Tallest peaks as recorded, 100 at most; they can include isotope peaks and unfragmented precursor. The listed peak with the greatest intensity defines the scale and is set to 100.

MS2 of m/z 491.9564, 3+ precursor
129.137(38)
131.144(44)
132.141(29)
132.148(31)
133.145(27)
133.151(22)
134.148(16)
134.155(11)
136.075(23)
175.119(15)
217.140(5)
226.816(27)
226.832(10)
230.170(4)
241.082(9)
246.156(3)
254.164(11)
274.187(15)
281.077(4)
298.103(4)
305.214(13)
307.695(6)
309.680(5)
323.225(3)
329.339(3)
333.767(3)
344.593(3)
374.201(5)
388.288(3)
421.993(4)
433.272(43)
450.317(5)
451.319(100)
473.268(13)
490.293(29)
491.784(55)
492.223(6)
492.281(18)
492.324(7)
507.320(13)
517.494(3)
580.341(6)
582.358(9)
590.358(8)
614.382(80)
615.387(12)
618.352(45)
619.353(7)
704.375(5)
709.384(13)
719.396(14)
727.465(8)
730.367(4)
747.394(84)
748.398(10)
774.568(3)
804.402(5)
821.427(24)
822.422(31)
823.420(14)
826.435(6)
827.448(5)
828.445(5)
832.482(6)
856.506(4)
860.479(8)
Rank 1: (tmtpro)-QGQELYK(tmtpro)
Assignment confidence: very high
Next best: none
Molecular formula: C54[13C]14H110N12[15N]4O19
Calculated monoisotopic mass: 1472.8484 Da
Mass error: -0.7 ppm
Backbone bonds with an ion: 6 of 6
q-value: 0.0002
Labelled peaks:
m/z 451.319: y1+
m/z 614.382: y2+
m/z 307.695: y2++
m/z 727.465: y3+
m/z 856.506: y4+
m/z 433.272: b1+
m/z 490.293: b2+
m/z 618.352: b3+
m/z 747.394: b4+
m/z 860.479: b5+
m/z 473.268: b2-NH3+
m/z 730.367: b4-NH3+
m/z 590.358: a3+
m/z 719.396: a4+
m/z 832.482: a5+
m/z 136.075: imm Y
m/z 305.214: intact tag
m/z 129.137: tag reporter
m/z 131.144: tag reporter
m/z 132.141: tag reporter
m/z 132.148: tag reporter
m/z 133.145: tag reporter
m/z 133.151: tag reporter
m/z 134.148: tag reporter
m/z 134.155: tag reporter
m/z 615.387: y2+ M+1
m/z 619.353: b3+ M+1
m/z 748.398: b4+ M+1

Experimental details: The proteins were cleaved with trypsin. Tandem mass spectra were obtained on Orbitrap Fusion Lumos.